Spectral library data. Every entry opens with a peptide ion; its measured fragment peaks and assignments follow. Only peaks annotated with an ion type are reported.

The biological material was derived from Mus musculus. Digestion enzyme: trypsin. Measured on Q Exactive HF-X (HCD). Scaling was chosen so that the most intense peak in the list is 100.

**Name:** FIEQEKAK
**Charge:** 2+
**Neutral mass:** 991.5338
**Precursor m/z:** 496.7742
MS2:
84.081:7 [K-NH3 immonium];86.097:29 [L/I immonium];101.072:1 [Q immonium];102.055:2 [E immonium];120.081:61 [F immonium];129.102:17 [y1-H2O];
130.086:4 [y1-NH3];147.113:8 [y1];200.140:2 [y2-H2O];201.124:2 [y2-NH3];218.150:9 [y2];233.165:100 [a2];
240.097:4 [int. EQ-H2O];240.135:5 [int. EK-H2O];243.134:2 [int. IE];258.110:3 [int. EQ];258.145:3 [int. EK];261.159:18 [b2];
346.244:7 [y3];357.693:7 [y6-H2O++];366.700:2 [y6++];371.193:2 [int. IEQ];387.152:2 [int. EQE];390.202:2 [b3];
423.240:11 [y7++];475.289:7 [y4];603.348:10 [y5];714.376:8 [y6-H2O];732.389:34 [y6];845.475:6 [y7]
Estimated probability: 99%

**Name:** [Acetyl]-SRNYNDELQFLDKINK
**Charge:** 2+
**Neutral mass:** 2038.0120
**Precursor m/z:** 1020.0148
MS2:
244.130:38 [y2-NH3];261.155:71 [y2];374.239:47 [y3];502.336:74 [y4];517.723:17 [b8++];617.360:47 [y5];
655.293:18 [b10++];730.453:22 [y6];792.322:67 [b6];877.516:20 [y7];880.938:26 [b14-H2O++];889.945:71 [b14++];
921.365:42 [b7];946.975:29 [b15++];1011.003:25 [prec-H2O++];1011.501:100 [prec-NH3++];1034.453:44 [b8];1162.512:66 [b9];
1247.677:42 [y10];1309.578:50 [b10];1422.661:57 [b11];1537.693:99 [b12];1665.766:40 [b13];1778.898:20 [b14]
Estimated probability: 99%

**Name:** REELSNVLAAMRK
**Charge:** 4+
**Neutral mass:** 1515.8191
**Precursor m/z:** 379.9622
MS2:
129.102:10 [y1-H2O];130.086:6 [y1-NH3];147.112:11 [y1];157.133:12 [int. LA-CO];185.129:14 [int. LA];186.123:22 [int. NV-CO];
202.082:31 [int. SN];214.119:11 [int. NV];256.129:10 [b4-NH3++];283.140:5 [int. SNV-H2O];286.151:29 [b2];288.668:8 [y5++];
301.150:10 [int. SNV];308.158:4 [b5++];345.209:17 [y6++];387.198:35 [a3];394.744:5 [y7++];397.183:5 [b3-H2O];
415.193:100 [b3];434.257:11 [y3];443.252:5 [y8-NH3++];500.282:10 [a4];505.291:35 [y4];528.277:28 [b4];
576.327:80 [y5];597.297:9 [b5-H2O];615.308:6 [b5];689.411:46 [y6];729.350:12 [b6]
Estimated probability: 99%